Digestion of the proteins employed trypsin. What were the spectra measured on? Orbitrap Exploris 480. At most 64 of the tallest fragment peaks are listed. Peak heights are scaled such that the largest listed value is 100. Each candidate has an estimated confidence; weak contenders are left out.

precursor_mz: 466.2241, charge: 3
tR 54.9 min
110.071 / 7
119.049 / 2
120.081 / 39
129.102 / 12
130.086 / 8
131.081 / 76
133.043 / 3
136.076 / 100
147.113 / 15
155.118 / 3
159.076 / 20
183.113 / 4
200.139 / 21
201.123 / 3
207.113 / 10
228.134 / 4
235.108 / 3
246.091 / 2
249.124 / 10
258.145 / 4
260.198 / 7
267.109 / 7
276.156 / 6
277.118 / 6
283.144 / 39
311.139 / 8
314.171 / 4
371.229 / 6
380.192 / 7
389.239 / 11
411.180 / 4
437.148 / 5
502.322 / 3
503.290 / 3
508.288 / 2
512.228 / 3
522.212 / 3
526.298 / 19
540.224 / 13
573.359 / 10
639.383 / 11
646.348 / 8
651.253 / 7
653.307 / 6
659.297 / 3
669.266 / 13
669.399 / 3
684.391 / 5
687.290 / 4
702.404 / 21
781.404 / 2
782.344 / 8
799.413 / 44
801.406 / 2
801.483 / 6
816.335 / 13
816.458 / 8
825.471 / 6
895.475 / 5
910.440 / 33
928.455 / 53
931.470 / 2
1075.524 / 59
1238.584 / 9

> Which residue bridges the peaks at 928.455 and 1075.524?
A residue mass of 147.068, that of phenylalanine (F), matches the observed gap of 147.069.

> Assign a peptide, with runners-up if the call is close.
{"SAYFEC(+57.02)LHELK": "99%"}

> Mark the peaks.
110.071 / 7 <imm H>
119.049 / 2 <unassigned>
120.081 / 39 <imm F>
129.102 / 12 <y_1-H2O>
130.086 / 8 <y_1-NH3>
131.081 / 76 <a_2>
133.043 / 3 <imm C(cam)>
136.076 / 100 <imm Y>
147.113 / 15 <y_1>
155.118 / 3 <unassigned>
159.076 / 20 <b_2>
183.113 / 4 <unassigned>
200.139 / 21 <unassigned>
201.123 / 3 <unassigned>
207.113 / 10 <int. AY-CO>
228.134 / 4 <unassigned>
235.108 / 3 <int. AY>
246.091 / 2 <unassigned>
249.124 / 10 <int. FE-CO>
258.145 / 4 <unassigned>
260.198 / 7 <y_2>
267.109 / 7 <int. HE>
276.156 / 6 <unassigned>
277.118 / 6 <int. FE>
283.144 / 39 <int. YF-CO>
311.139 / 8 <int. YF>
314.171 / 4 <unassigned>
371.229 / 6 <y_3-H2O>
380.192 / 7 <int. LHE>
389.239 / 11 <y_3>
411.180 / 4 <int. C(+57.02)LH>
437.148 / 5 <int. FEC(+57.02)>
502.322 / 3 <unassigned>
503.290 / 3 <unassigned>
508.288 / 2 <y_4-H2O>
512.228 / 3 <unassigned>
522.212 / 3 <unassigned>
526.298 / 19 <y_4>
540.224 / 13 <int. EC(+57.02)LH>
573.359 / 10 <unassigned>
639.383 / 11 <y_5>
646.348 / 8 <unassigned>
651.253 / 7 <unassigned>
653.307 / 6 <unassigned>
659.297 / 3 <unassigned>
669.266 / 13 <unassigned>
669.399 / 3 <unassigned>
684.391 / 5 <unassigned>
687.290 / 4 <unassigned>
702.404 / 21 <unassigned>
781.404 / 2 <y_6-H2O>
782.344 / 8 <unassigned>
799.413 / 44 <y_6>
801.406 / 2 <unassigned>
801.483 / 6 <unassigned>
816.335 / 13 <unassigned>
816.458 / 8 <unassigned>
825.471 / 6 <unassigned>
895.475 / 5 <unassigned>
910.440 / 33 <y_7-H2O>
928.455 / 53 <y_7>
931.470 / 2 <unassigned>
1075.524 / 59 <y_8>
1238.584 / 9 <y_9>